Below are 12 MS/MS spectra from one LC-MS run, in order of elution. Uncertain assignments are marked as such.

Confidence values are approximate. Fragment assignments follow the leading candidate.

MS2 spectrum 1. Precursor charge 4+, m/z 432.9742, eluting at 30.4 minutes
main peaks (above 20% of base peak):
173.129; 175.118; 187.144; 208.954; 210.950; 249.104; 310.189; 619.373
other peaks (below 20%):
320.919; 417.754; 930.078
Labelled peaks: 175.118 y1+ +R, 619.373 y5+, 310.189 y5++, 417.754 y7++ +SK, 173.129 a2+
Top candidate: SLQQGDEHSKPPHLR
Conf.: 60%

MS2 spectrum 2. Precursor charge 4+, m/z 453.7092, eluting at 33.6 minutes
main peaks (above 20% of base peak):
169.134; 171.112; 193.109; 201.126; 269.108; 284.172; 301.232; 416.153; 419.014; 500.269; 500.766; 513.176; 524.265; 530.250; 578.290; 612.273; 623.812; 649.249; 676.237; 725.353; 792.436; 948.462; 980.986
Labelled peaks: 500.269 y8++, 269.108 b2+ +HM, 513.176 b4+ +ED, 676.237 b5+ +Y, 612.273 internal PDRQD, 725.353 internal PDRQDI, 500.766 y8++ 13C
Top candidate: HMEDYHPDRQDIQK
Conf.: 90%
Modifications: none; Elemental formula: C76H114N24O26S; Theoretical neutral mass: 1810.8057 Da; Mass error: +1.1 ppm; Species: Mus musculus

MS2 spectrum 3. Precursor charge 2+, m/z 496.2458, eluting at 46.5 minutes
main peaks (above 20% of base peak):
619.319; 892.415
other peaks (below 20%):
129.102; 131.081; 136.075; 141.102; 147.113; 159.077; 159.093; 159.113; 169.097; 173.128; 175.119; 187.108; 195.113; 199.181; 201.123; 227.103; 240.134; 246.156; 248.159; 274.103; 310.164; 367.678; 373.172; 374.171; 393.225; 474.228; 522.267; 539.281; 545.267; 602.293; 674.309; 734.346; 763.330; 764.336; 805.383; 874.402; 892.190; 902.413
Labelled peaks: 175.119 y1+ +R, 246.156 y2+ +A, 393.225 y3+ +F, 522.267 y4+ +E, 619.319 y5+ +P, 310.164 y5++, 734.346 y6+ +D, 367.678 y6++, 805.383 y7+ +A, 892.415 y8+ +S, 187.108 b2+ +VS, 373.172 b4+ +AD, 602.293 y5-NH3+, 874.402 y8-H2O+, 169.097 b2-H2O+, 240.134 b3-H2O+, 159.113 a2+, 131.081 internal SA-CO, 159.077 internal SA, 227.103 internal PE, 274.103 internal SAD, 374.171 internal PEF
Top candidate: VSADPEFAR
Conf.: 99%
Modifications: none; Elemental formula: C43H66N12O15; Theoretical neutral mass: 990.4771 Da; Mass error: -0.0 ppm; Species: Mus musculus
Likely also present: SRTEAESWYQTK (3+), giving 147.113 y1+, 248.159 y2+, 474.228 b4+, 539.281 y4+, 545.267 b5+, 674.309 b6+

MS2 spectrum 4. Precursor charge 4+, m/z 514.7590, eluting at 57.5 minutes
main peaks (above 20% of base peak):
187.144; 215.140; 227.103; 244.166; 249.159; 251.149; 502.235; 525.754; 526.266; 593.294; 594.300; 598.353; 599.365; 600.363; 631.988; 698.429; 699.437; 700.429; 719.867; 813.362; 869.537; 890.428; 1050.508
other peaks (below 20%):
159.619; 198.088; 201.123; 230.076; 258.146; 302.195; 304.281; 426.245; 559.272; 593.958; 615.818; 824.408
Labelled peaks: 824.408 y6+, 1050.508 y8+ +PE, 525.754 y8++, 890.428 y14++, 593.958 y14+++, 258.146 y2-NH3+, 249.159 a2+
Top candidate: YLDNIHLHPEEEKYQK
Conf.: 90%
Modifications: none; Elemental formula: C93H138N24O29; Theoretical neutral mass: 2055.0062 Da; Mass error: +0.4 ppm; Species: Mus musculus

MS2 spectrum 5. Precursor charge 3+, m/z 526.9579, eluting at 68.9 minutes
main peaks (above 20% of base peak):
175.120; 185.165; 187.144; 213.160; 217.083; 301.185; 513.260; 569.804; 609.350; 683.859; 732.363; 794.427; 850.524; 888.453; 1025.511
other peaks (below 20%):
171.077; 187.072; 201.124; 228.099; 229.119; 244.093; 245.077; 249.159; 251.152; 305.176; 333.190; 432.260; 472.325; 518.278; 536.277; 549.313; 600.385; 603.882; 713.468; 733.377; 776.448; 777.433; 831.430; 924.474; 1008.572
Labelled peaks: 175.120 y1+ +R, 333.190 y3+ +AS, 432.260 y4+ +V, 732.363 y7+ +GQD, 831.430 y8+ +V, 888.453 y9+ +G, 1025.511 y10+ +H, 513.260 y10++, 569.804 y11++ +I, 683.859 y13++ +VE, 213.160 b2+ +VI, 185.165 a2+, 201.124 internal VE-CO, 229.119 internal VE, 244.093 internal QD, 251.152 internal IH
Top candidate: VIVEIHGVGQDVASR
Conf.: 99%
Modifications: none; Elemental formula: C68H115N21O22; Theoretical neutral mass: 1577.8526 Da; Mass error: -0.4 ppm; Species: Mus musculus

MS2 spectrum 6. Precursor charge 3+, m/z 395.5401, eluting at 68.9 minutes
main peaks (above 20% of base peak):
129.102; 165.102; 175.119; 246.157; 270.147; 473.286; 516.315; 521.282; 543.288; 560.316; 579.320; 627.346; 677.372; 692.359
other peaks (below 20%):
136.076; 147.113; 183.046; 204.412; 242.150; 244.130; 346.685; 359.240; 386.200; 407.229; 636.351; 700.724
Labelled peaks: 175.119 y1+ +R, 246.157 y2+ +A, 359.240 y3+ +I, 473.286 y4+ +N, 560.316 y5+ +S, 244.130 b2+ +KD, 543.288 y5-NH3+
Top candidate: KDSFFSNIAR
Conf.: 99%
Modifications: none; Elemental formula: C53H81N15O16; Theoretical neutral mass: 1183.5986 Da; Mass error: -0.1 ppm; Species: Mus musculus

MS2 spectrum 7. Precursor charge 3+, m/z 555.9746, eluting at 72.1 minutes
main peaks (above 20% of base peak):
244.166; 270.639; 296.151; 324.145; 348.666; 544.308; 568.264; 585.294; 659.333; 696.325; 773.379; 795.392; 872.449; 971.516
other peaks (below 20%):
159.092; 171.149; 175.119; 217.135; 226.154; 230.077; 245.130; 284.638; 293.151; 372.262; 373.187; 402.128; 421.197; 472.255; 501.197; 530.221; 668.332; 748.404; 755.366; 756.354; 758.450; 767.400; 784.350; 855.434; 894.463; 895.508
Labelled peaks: 175.119 y1+ +R, 758.450 y6+, 895.508 y7+ +H, 748.404 y12++
Top candidate: AVEVMIQHVENLKR
Conf.: 90%
Modifications: none; Elemental formula: C72H124N22O21S; Theoretical neutral mass: 1664.9032 Da; Mass error: -0.7 ppm; Species: Mus musculus
Likely also present: HWPFQVVNDGDKPK (3+), giving 244.166 y2+, 324.145 b2+, 372.262 y3+, 421.197 b3+, 544.308 y5+, 568.264 b4+, 659.333 y6+, 696.325 b5+, 773.379 y7+, 795.392 b6+, 872.449 y8+, 894.463 b7+, 971.516 y9+

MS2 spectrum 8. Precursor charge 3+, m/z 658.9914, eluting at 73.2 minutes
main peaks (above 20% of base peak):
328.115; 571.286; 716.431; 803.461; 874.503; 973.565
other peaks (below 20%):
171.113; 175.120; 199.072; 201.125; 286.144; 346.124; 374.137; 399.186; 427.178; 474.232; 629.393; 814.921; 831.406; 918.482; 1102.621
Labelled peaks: 175.120 y1+ +R, 474.232 y4+ +PSD, 571.286 y5+ +P, 831.406 y7+ +M[+15.9949]I, 171.113 b2+ +GI, 286.144 b3+ +D, 374.137 internal PEM[+15.9949]
Top candidate: GIDPPHSLTPEM[+15.9949]IPPSDR
Conf.: 90%
Modifications: oxidation on M12; Elemental formula: C85H135N23O29S; Theoretical neutral mass: 1973.9517 Da; Mass error: +0.4 ppm; Species: Mus musculus

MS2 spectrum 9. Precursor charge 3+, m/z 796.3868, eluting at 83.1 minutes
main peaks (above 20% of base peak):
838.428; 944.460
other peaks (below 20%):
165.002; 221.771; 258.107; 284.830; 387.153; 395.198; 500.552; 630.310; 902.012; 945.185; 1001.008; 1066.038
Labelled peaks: 395.198 y3+ +YGR, 838.428 y14++, 944.460 y16++ +PD, 1001.008 y17++ +L, 258.107 b3+ +GAE, 387.153 b4+ +E
Top candidate: GAEELPDEESRVHSTLLEYGR
Conf.: 90%
Modifications: none; Elemental formula: C101H159N29O38; Theoretical neutral mass: 2386.1401 Da; Mass error: -0.6 ppm; Species: Mus musculus

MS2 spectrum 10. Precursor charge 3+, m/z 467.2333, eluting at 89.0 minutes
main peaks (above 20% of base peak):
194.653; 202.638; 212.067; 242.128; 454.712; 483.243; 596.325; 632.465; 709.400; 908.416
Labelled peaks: 483.243 y4+, 242.128 y4++, 596.325 y5+ +L, 709.400 y6+ +I, 212.067 b2-NH3+
Top candidate: NNFEWILHGNR
Conf.: 90%
Modifications: none; Elemental formula: C63H90N20O17; Theoretical neutral mass: 1398.6793 Da; Mass error: -0.9 ppm; Species: Mus musculus

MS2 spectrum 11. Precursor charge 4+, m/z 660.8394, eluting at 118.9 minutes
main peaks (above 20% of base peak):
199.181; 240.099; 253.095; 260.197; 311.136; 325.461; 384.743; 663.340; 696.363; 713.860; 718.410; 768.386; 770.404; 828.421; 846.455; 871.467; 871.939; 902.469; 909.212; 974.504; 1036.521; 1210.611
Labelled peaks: 260.197 y2+ +LK, 718.410 y6+, 846.455 y7+ +Q, 974.504 y8+ +Q, 663.340 y11++ +DHV, 713.860 y12++ +T, 770.404 y13++ +L, 240.099 b2-H2O+, 311.136 b3-H2O+, 768.386 b7-H2O+, 253.095 internal DH
Top candidate: EQALKTDLSDLTDHVQQLETDLK
Conf.: 90%
Modifications: none; Elemental formula: C112H186N30O43; Theoretical neutral mass: 2639.3290 Da; Mass error: -0.2 ppm

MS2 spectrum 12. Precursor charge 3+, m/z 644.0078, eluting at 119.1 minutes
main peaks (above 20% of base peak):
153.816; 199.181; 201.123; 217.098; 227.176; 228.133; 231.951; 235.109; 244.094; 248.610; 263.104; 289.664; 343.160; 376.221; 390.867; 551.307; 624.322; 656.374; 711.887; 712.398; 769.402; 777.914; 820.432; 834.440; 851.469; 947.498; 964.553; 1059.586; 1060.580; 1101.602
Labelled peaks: 376.221 y4+, 851.469 y8+, 964.553 y9+ +L, 1101.602 y10+ +H, 551.307 y10++, 656.374 y12++ +PL, 263.104 b2+ +FD, 777.914 b13++, 201.123 y2-NH3+, 834.440 y8-NH3+, 711.887 y13-H2O++, 769.402 b13-NH3++, 235.109 a2+, 228.133 internal LN, 244.094 internal NE, 343.160 internal DLN
Top candidate: FDLNEPLHLSFLQSAAK
Conf.: 90%
Modifications: none; Elemental formula: C89H136N22O26; Theoretical neutral mass: 1928.9996 Da; Mass error: +1.0 ppm; Species: Mus musculus

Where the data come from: Sample: Mus musculus. Cleaved with trypsin. Instrument and fragmentation method: Orbitrap Exploris 480, HCD.